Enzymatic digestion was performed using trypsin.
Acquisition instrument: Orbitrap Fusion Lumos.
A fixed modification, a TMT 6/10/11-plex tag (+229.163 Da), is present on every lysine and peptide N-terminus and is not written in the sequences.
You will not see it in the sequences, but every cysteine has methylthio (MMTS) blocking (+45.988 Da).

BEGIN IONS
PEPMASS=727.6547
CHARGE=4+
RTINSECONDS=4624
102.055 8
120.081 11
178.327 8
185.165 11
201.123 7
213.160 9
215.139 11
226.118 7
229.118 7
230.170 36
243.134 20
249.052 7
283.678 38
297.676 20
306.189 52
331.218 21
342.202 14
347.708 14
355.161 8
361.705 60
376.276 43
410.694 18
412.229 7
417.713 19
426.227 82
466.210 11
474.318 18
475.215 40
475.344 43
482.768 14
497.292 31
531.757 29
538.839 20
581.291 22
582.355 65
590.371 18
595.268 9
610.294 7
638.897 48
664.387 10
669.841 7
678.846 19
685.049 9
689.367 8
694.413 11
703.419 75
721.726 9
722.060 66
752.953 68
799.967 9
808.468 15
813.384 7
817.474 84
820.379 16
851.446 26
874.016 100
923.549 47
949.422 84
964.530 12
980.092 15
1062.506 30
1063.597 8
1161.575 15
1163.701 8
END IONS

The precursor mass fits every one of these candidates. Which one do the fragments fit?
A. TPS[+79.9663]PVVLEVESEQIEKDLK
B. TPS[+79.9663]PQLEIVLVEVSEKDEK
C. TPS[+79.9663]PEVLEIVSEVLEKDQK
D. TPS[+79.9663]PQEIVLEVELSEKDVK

Best fit: D
Totals of matched b and y ions: 3 for A, 7 for B, 3 for C and 20 for D.

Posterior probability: 98%
Peak annotations:
376.276 → y1 +K
475.344 → y2 +V
590.371 → y3 +D
474.318 → y4^2 +K
538.839 → y5^2 +E
1163.701 → y6 +S
582.355 → y6^2
638.897 → y7^2 +L
703.419 → y8^2 +E
752.953 → y9^2 +V
817.474 → y10^2 +E
874.016 → y11^2 +L
923.549 → y12^2 +V
980.092 → y13^2 +I
331.218 → b1 +T
595.268 → b3 +PS[+79.9663]
820.379 → b5 +PQ
949.422 → b6 +E
1062.506 → b7 +I
1161.575 → b8 +V
694.413 → y8-H2O^2
808.468 → y10-H2O^2
497.292 → b3-H3PO4
851.446 → b6-H3PO4
964.530 → b7-H3PO4
1063.597 → b8-H3PO4
185.165 → internal IV-CO
201.123 → internal LS
213.160 → internal IV
215.139 → internal EI-CO
226.118 → internal PQ
229.118 → internal EV
243.134 → internal EI
342.202 → internal EIV
355.161 → internal PQE
689.367 → internal SEKD
102.055 → imm E
230.170 → intact tag